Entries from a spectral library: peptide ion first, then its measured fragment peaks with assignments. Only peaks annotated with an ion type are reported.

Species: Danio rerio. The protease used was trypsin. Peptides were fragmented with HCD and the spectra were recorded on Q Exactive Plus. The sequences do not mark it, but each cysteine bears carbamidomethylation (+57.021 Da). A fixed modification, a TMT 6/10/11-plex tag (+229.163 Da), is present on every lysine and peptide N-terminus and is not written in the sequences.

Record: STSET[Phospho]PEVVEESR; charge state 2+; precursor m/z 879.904
102.055 75 E immonium
175.118 122 y1
217.081 52 SE internal
227.102 46 PE internal
230.169 163 intact tag
241.081 32 EE-H2O internal
259.092 32 EE internal
262.150 162 y2
317.201 69 b1
391.192 58 y3
418.249 34 b2
505.280 41 b3
520.233 30 y4
619.303 45 y5
634.324 74 b4
717.358 466 b5-H3PO4
830.911 999 precursor-H3PO4^2
870.895 80 precursor-H2O^2
944.464 468 y8
1027.502 49 y9-H3PO4
Match confidence: 0.99

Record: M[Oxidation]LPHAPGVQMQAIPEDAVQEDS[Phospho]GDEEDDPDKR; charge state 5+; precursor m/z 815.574
101.071 154 Q immonium
104.053 187 M immonium
175.118 100 y1
199.107 71 PE-CO internal
227.102 142 PE internal
230.169 96 intact tag
260.105 103 QM internal
266.691 225 y2^2
342.128 346 PED internal
372.730 391 y4^2
382.207 58 PGVQ internal
398.221 64 b5^2
413.165 327 PEDA internal
430.244 95 y5^2
475.258 87 b7^2
512.233 101 PEDAV internal
524.792 280 b8^2
532.375 327 y2
588.821 824 b9^2
616.798 114 y8^2
654.342 307 b10^2
702.821 86 y10^2
718.370 515 b11^2
724.398 101 b4
731.439 74 b5-CH4SO
737.332 78 y11-H3PO4^2
744.453 360 y4
753.888 999 b12^2
794.846 178 y12-H3PO4^2
795.435 230 b5
810.430 381 b13^2
859.367 129 y13-H3PO4^2
859.479 64 y5
899.351 59 y13-H2O^2
923.397 70 y14-H3PO4^2
963.874 125 y14-NH3^2
1179.010 339 y19-H3PO4^2
1227.999 120 y19^2
Match confidence: 0.99

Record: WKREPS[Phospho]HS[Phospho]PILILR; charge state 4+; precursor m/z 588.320
110.071 237 H immonium
175.118 368 y1
230.169 207 intact tag
271.175 71 y2-NH3
324.226 106 PIL internal
353.553 78 b4^3
362.756 111 y6^2
385.904 82 b5^3
401.285 74 y3
465.796 72 y8-H3PO4^2
514.369 260 y4
521.313 76 b4-NH3^2
529.827 109 b4^2
563.824 427 precursor-H3PO4^4
564.074 458 precursor-H3PO4^4+i
578.352 79 b5^2
612.863 169 b6-H3PO4^2
627.451 91 y5
724.504 999 y6
793.524 189 y7-H3PO4
930.583 87 y8-H3PO4
Match confidence: 0.99